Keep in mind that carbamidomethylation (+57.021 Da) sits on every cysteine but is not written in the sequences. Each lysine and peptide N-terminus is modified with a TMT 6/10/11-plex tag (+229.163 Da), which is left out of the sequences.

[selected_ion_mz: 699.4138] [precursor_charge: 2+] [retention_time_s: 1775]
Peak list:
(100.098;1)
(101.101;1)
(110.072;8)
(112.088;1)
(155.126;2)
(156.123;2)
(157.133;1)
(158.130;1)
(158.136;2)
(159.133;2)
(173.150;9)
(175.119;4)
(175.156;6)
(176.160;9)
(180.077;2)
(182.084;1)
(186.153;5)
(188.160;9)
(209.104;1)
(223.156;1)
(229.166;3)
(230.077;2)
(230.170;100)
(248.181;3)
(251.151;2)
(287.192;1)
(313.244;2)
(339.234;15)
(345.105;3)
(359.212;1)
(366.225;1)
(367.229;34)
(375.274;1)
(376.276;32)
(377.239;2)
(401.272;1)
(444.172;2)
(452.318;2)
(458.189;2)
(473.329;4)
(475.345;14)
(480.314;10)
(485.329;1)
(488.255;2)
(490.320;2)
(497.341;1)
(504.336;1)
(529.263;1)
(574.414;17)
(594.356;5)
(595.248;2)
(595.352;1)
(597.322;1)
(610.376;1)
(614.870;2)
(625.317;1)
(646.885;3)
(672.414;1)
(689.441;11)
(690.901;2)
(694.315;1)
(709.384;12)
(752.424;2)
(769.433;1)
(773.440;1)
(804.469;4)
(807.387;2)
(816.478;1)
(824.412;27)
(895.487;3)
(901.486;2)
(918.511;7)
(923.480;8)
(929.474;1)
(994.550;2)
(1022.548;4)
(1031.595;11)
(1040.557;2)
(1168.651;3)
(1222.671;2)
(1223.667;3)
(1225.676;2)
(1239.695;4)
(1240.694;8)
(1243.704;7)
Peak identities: y1 376.28 | y2 475.35 | y3 574.41 | y4 689.44 | y5 804.47 | y6 918.51 | y7 1031.60 | b1 367.23 | b2 480.31 | b3 594.36 | b4 709.38 | b5 824.41 | b6 923.48 | b7 1022.55 | y4-NH3 672.41 | y6-NH3 901.49 | b5-NH3 807.39 | a1 339.23 | a2 452.32 | a6 895.49 | a7 994.55 | parent-NH3++ 690.90 | int ND 230.08 | int NDD 345.11 | int NDDV 444.17 | int LNDD 458.19 | imm. H 110.07 | cleaved tag 230.17
Suggested sequence: HLNDDVVK (0.99)
Mods: only the fixed ones | Chemical formula: C56[13C]8H106N14[15N]2O18 | Calculated monoisotopic mass: 1396.8080 Da | Precursor error: +3.6 ppm | Matched intensity: 70% | Bonds covered: 7 of 7 | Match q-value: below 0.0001 | Protein match: Caveolin-1 (Cav1, P49817) | Residues: 58-65 | Order not fixed by the main ion series: none

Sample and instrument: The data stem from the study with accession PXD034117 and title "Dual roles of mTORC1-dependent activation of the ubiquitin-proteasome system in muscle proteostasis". The sample is from Mus musculus. Recorded for this sample: material: skeletal muscle. Peptides were produced with trypsin as the protease. Mass spectrometer used: Q Exactive HF.